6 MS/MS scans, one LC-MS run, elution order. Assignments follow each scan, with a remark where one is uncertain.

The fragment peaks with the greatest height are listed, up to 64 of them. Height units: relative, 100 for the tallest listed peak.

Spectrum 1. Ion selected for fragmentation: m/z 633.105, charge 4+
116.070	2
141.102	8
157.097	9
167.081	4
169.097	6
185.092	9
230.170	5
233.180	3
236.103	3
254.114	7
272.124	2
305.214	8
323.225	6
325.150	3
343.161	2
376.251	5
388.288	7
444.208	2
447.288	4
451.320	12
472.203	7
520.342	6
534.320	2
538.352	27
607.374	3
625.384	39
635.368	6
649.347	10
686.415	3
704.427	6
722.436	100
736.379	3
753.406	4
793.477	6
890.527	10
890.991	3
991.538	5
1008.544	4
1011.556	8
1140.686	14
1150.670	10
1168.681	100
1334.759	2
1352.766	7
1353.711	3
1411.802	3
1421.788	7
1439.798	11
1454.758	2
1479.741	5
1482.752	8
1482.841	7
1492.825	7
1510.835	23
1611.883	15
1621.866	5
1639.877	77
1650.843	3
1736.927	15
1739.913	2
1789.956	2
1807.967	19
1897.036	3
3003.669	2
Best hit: [TMTpro]-AASDSK[TMTpro]PSSAEPAPSSK[TMTpro]
Conf.: very strong
Modified residues: a TMTpro tag on the N-terminus, a TMTpro tag on K6 and a TMTpro tag on K17
Formula: C90[13C]21H184N22[15N]6O37
Monoisotopic mass: 2528.3904 Da
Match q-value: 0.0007
Observed mass: 2528.391 Da
Termini: one end was not made by the enzyme
Residues whose order the peaks leave open: P7-S8
Interpreted peaks:
y1	451.32
y2	538.35
y3	625.38
y4	722.44
y5	793.48
y6	890.53
b1	376.25
b2	447.29
b3	534.32
b4	649.35
b5	736.38
b6	1168.68
b8	1352.77
b9	1439.80
b10	1510.84
b11	1639.88
b12	1736.93
b13	1807.97
y2-18	520.34
y3-18	607.37
y4-18	704.43
b6-18	1150.67
b8-18	1334.76
b9-18	1421.79
b10-18	1492.83
b11-18	1621.87
b13-18	1789.96
a6	1140.69
a9	1411.80
a10	1482.84
a11	1611.88
int(PA-28)	141.10
int(PS-28)	157.10
int(PS-18)	167.08
int(PA)	169.10
int(PS)	185.09
int(PSS-18)	254.11
int(PSS)	272.12
int(PSSA)	343.16
int(PSSAE)	472.20
int(DSK[TMTpro])	635.37
intact tag	305.21

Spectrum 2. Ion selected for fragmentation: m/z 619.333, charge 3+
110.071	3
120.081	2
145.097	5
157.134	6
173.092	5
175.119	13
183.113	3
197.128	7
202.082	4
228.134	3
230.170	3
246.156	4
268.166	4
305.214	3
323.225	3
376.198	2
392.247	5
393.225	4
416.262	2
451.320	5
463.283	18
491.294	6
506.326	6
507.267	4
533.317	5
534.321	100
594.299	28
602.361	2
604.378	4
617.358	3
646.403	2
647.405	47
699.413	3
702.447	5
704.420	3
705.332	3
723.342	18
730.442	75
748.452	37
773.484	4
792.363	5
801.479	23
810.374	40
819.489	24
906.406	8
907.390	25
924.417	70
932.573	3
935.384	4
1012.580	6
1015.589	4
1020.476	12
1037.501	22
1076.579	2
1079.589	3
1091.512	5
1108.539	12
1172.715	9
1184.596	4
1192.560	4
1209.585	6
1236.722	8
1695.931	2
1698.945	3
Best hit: [TMTpro]-SAAITALNSESNFAR
Conf.: very strong
Modified residues: a TMTpro tag on the N-terminus
Formula: C73[13C]7H131N21[15N]2O27
Monoisotopic mass: 1854.9760 Da
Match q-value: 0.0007
Observed mass: 1854.977 Da
Termini: one end was not made by the enzyme
Residues whose order the peaks leave open: none
Interpreted peaks:
y1	175.12
y2	246.16
y3	393.23
y4	507.27
y5	594.30
y6	723.34
y7	810.37
y8	924.42
y9	1037.50
y10	1108.54
y11	1209.59
b1	392.25
b2	463.28
b3	534.32
b4	647.41
b5	748.45
b6	819.49
b7	932.57
y3-17	376.20
y6-18	705.33
y7-18	792.36
y8-18	906.41
y8-17	907.39
y9-17	1020.48
y10-17	1091.51
y11-17	1192.56
b5-18	730.44
b6-18	801.48
a3	506.33
int(TA-28)	145.10
int(TA)	173.09
int(NS)	202.08
int(LN)	228.13
imm(F)	120.08
intact tag	305.21

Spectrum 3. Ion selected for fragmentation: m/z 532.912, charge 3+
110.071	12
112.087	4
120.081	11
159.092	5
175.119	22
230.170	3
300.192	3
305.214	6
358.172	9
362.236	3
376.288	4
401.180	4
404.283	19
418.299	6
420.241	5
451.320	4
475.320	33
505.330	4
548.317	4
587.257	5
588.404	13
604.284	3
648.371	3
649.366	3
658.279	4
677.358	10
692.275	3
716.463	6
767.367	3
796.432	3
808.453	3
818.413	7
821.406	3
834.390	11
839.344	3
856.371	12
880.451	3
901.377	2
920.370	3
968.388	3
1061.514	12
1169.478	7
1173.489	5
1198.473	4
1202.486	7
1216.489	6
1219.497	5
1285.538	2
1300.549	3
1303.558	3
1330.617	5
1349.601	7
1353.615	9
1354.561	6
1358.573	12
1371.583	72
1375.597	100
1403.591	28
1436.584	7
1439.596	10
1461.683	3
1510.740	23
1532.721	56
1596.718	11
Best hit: unknown
Observed mass: 1595.714 Da

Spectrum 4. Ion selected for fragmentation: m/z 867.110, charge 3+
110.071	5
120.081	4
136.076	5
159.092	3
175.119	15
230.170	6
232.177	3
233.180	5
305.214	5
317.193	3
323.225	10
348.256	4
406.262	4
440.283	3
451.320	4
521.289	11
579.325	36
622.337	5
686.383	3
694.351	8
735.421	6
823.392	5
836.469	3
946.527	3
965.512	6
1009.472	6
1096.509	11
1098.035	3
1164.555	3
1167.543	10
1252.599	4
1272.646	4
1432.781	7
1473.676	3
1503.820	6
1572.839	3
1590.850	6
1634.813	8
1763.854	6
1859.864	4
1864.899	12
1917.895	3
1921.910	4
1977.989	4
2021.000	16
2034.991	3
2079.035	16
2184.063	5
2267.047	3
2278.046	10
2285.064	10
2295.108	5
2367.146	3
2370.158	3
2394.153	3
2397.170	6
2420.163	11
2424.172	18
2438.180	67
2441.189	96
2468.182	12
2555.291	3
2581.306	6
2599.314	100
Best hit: [TMTpro]-REDIQITWSFTC[Carbamidomethyl]APETAIR at M+1
Conf.: very weak
Other contenders: [TMTpro]-M[Oxidation]TASTNMNASSSRSHMLIAIR, very weak; [TMTpro]-REDIQ[Deamidated]ITWSFTC[Carbamidomethyl]APETAIR, very weak
Observed mass: 2598.308 Da (M+1 peak)
Interpreted peaks under the best match:
y1	175.12
y6	686.38
y11	1252.60
b5	946.53
y14-18	1634.81
y15-17	1763.85
imm(F)	120.08
imm(W)	159.09
intact tag	305.21

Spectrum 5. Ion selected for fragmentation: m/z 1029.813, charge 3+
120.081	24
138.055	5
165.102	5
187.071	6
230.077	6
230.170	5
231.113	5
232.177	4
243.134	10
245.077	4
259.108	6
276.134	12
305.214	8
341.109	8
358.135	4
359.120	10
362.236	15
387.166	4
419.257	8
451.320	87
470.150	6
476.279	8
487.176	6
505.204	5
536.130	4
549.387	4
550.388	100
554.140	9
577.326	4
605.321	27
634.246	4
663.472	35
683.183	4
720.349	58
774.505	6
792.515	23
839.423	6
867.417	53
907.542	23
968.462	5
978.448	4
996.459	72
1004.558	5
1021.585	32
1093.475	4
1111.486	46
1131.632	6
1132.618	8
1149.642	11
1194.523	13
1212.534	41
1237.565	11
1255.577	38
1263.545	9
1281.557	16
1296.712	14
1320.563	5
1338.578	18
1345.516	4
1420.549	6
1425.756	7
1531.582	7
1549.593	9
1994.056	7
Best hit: [TMTpro]-GGGEDFEDTC[Trioxidation]GELEFQNDEIVK[TMTpro]
Conf.: strong
Modified residues: a TMTpro tag on the N-terminus, trioxidation on C10 and a TMTpro tag on K22
Formula: C118[13C]14H201N27[15N]4O51S
Monoisotopic mass: 3086.4160 Da
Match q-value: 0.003
Observed mass: 3086.417 Da
Residues whose order the peaks leave open: C10-G11
Interpreted peaks:
y1	451.32
y2	550.39
y3	663.47
y4	792.52
y5	907.54
y6	1021.59
y7	1149.64
y8	1296.71
y9	1425.76
b1	362.24
b2	419.26
b3	476.28
b4	605.32
b5	720.35
b6	867.42
b7	996.46
b8	1111.49
b9	1212.53
b11	1420.55
b12	1549.59
y4-18	774.51
y6-17	1004.56
y7-18	1131.63
y7-17	1132.62
b7-18	978.45
b8-18	1093.48
b9-18	1194.52
b10-18	1345.52
b12-18	1531.58
a4	577.33
a6	839.42
a7	968.46
int(GE)	187.07
int(ND)	230.08
int(EL)	243.13
int(ED)	245.08
int(FQ)	276.13
int(NDE-18)	341.11
int(QND)	358.14
int(NDE)	359.12
int(QNDE)	487.18
int(FQND)	505.20
imm(F)	120.08
intact tag	305.21

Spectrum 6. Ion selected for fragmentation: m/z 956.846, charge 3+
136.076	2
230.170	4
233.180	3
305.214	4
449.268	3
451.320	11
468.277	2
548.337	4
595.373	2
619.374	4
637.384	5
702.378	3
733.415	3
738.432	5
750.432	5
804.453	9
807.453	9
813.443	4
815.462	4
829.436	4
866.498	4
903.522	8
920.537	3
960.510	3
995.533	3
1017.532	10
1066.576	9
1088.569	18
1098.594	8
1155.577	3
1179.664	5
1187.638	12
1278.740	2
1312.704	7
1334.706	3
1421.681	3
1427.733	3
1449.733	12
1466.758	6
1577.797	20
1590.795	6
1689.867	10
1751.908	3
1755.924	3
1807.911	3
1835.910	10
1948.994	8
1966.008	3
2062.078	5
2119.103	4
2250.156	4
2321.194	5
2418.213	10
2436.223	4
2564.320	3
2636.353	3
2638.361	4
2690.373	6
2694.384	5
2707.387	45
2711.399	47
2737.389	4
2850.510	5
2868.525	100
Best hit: [TMTpro]-GSVAGGAVYLVYDQELLGPSDK[TMTpro] + a sodium ion in place of a proton (+21.982 Da) (site open)
Conf.: strong
Observed mass: 2867.516 Da
Interpreted peaks:
y1	451.32
y4	750.43
y5	807.45
y6	920.54
y9	1312.70
y10	1427.73
y11	1590.80
y12	1689.87
y14	1966.01
y18	2250.16
y19	2321.19
b2	449.27
b3	548.34
b4	619.37
b6	733.42
b7	804.45
b8	903.52
b9	1066.58
b10	1179.66
b11	1278.74
b15	1835.91
b16	1948.99
b17	2062.08
b18	2119.10
b21	2418.21
a15	1807.91
precursor	2868.53
imm(Y)	136.08
intact tag	305.21

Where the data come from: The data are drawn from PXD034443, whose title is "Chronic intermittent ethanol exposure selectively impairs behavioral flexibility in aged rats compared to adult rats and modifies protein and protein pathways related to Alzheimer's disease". Sampled organism(s): Rattus norvegicus. Young adult (8 weeks) and aged (70 weeks) rats received ethanol or water by gavage every other day ten times, then were tested for spatial memory and behavioral flexibility. Hippocampal proteomes and phosphoproteomes were compared between ethanol- and water-treated rats within each age group using TMTpro multiplexing, with one plex per age group fractionated into many runs. Sample conditions: material: hippocampus; time: aged (70 weeks old at start); tmt mix: ethanol gavage and water gavage rats; fraction: 2. Digested with trypsin. The measurements were made on Q Exactive HF.